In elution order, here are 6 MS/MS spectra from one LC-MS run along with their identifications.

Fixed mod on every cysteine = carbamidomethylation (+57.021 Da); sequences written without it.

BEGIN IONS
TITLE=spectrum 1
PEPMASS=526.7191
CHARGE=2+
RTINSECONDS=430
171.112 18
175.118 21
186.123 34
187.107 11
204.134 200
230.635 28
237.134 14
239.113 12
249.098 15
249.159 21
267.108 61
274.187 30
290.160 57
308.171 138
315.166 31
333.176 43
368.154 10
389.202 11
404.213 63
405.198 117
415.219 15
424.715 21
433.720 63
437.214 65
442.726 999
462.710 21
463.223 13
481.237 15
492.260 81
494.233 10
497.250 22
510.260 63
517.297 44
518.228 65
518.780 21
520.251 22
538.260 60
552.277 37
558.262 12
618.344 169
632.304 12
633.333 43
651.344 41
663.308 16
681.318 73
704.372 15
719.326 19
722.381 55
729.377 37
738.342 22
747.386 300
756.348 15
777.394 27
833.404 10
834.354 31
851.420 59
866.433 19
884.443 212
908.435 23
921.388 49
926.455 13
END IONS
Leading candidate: MSDSNEDVR - 90%
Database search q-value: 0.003
From protein: TATA-binding protein-associated factor MOT1 (MOT1, P32333)
Protein positions: 1201-1209
Ion assignments: 175.118: y1, 274.187: y2, 632.304: y5, 719.326: y6, 834.354: y7, 921.388: y8

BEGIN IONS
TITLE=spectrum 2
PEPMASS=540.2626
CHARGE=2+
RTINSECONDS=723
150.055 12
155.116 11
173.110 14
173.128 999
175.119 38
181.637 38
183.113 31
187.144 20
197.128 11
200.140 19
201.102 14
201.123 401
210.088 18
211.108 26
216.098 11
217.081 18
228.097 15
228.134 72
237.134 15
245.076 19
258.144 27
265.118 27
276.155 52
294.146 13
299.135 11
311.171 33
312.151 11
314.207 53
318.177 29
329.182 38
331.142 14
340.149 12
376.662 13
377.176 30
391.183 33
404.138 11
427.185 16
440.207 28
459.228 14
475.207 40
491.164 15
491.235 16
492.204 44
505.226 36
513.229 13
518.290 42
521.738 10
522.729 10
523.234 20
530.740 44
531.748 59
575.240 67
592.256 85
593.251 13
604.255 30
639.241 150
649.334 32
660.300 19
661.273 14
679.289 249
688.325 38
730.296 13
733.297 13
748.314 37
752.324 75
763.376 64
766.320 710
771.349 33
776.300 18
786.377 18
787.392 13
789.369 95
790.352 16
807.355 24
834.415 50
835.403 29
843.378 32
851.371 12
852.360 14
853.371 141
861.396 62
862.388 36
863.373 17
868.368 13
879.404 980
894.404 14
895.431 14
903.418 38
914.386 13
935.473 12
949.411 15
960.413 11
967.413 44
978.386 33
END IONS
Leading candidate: SILSSSNDEK - 99%
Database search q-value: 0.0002
From protein: GPI ethanolamine phosphate transferase 3 (GPI13, Q07830)
Protein positions: 9-18
Ion assignments: 173.128: a2, 183.113: b2-H2O, 201.123: b2, 217.081: int DE-CO, 245.076: int DE, 258.144: y2-H2O, 276.155: y2, 314.207: b3, 331.142: y6-H2O^2, 340.149: y6^2, 391.183: y3, 404.138: int SSND, 440.207: y8^2, 505.226: y4, 531.748: parent-NH3^2, 592.256: y5, 661.273: y6-H2O, 679.289: y6, 748.314: y7-H2O, 766.320: y7, 861.396: y8-H2O, 879.404: y8
Likely also present: LNTIM(+15.99)DSDR (2+), giving 175.119: y1, 228.134: b2, 329.182: b3, 377.176: y3, 492.204: y4, 639.241: y5, 752.324: y6, 853.371: y7, 967.413: y8

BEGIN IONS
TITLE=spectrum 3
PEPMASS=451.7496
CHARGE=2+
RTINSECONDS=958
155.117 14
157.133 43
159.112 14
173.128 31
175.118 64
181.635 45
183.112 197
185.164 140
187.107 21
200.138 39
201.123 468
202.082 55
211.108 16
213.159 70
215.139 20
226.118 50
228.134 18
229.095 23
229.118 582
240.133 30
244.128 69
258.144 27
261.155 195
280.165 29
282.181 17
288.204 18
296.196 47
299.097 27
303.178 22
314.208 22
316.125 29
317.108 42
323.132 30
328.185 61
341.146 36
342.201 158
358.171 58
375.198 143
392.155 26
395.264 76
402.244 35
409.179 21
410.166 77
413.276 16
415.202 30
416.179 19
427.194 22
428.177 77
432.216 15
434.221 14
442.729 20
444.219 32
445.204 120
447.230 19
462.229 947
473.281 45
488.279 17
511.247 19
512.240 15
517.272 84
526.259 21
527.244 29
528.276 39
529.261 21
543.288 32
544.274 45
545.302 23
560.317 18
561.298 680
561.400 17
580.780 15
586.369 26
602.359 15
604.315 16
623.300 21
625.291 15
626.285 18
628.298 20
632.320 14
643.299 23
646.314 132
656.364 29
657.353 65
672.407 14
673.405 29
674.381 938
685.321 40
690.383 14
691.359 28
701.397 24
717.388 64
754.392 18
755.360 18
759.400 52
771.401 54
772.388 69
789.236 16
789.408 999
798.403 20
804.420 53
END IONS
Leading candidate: IDLVSNNK - 99%
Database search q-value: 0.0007
From protein: Transmembrane E3 ubiquitin-protein ligase 1 (TUL1, P36096)
Protein positions: 137-144
Ion assignments: 159.112: int VS-CO, 185.164: int LV-CO, 187.107: int VS, 201.123: a2, 202.082: int SN, 211.108: b2-H2O, 213.159: int LV, 229.118: b2, 244.128: y2-NH3, 261.155: y2, 314.208: a3, 316.125: int SNN, 328.185: int DLV, 342.201: b3, 358.171: y3-NH3, 375.198: y3, 444.219: y4-H2O, 445.204: y4-NH3, 462.229: y4, 543.288: y5-H2O, 544.274: y5-NH3, 561.298: y5, 657.353: y6-NH3, 674.381: y6, 771.401: y7-H2O, 772.388: y7-NH3, 789.408: y7

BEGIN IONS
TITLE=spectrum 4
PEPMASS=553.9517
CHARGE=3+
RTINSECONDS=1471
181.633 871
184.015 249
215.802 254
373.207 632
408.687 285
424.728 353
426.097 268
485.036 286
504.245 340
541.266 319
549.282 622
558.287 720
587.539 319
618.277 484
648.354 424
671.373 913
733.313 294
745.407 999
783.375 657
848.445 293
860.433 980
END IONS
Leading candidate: KVESNIEDPVDSSIK - 90%
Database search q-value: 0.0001
From protein: rRNA biogenesis protein RRP5 (RRP5, Q05022)
Protein positions: 873-887
Ion assignments: 373.207: y7^2, 541.266: b5-NH3, 549.282: y5, 558.287: b5, 648.354: y6, 671.373: b6, 745.407: y7, 860.433: y8

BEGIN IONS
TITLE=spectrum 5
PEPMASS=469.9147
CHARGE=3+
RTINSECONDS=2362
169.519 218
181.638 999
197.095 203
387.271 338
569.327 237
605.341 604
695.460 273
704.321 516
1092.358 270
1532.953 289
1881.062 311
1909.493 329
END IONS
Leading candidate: KMESEVVSMVLR - 90%
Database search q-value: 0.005
From protein: Sphingosine-1-phosphate lyase (DPL1, Q05567)
Protein positions: 207-218
Ion assignments: 387.271: y3, 605.341: y5, 704.321: b6

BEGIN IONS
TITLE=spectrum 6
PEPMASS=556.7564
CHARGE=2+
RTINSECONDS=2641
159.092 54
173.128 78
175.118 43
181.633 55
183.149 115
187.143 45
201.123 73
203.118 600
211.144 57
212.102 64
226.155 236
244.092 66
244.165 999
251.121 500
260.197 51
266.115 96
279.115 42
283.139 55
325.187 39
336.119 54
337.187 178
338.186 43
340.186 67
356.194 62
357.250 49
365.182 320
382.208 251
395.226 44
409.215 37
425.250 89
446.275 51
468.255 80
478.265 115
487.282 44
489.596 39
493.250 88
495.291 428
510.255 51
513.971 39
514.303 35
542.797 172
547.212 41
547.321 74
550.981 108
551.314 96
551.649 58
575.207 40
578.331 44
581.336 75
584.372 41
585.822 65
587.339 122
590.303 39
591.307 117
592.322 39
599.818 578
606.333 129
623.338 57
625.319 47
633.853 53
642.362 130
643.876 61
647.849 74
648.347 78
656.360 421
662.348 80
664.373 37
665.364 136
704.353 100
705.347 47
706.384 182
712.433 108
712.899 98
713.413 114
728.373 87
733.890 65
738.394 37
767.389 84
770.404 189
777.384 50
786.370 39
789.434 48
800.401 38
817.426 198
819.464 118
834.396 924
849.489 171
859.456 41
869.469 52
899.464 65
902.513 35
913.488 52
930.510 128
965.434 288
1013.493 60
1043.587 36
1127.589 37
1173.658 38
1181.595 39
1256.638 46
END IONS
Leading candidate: FMGDDTWLK - 99%
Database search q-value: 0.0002
From protein: GPI ethanolamine phosphate transferase 2 (LAS21, P40367)
Protein positions: 150-158
Ion assignments: 159.092: immonium W, 251.121: a2, 260.197: y2, 279.115: b2, 446.275: y3, 547.321: y4, 662.348: y5, 834.396: y7, 965.434: y8

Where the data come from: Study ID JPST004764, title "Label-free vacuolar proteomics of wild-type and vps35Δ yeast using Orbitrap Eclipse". Organism: Saccharomyces cerevisiae. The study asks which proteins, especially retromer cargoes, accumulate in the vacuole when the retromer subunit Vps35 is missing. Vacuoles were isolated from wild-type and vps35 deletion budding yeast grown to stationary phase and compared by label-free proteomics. Conditions of this sample: strain: BY4741; material: isolated vacuoles; genotype: vps35 deletion; time: stationary phase. Enzymatic digestion was performed using trypsin. How were the spectra acquired? On Orbitrap Eclipse, using HCD.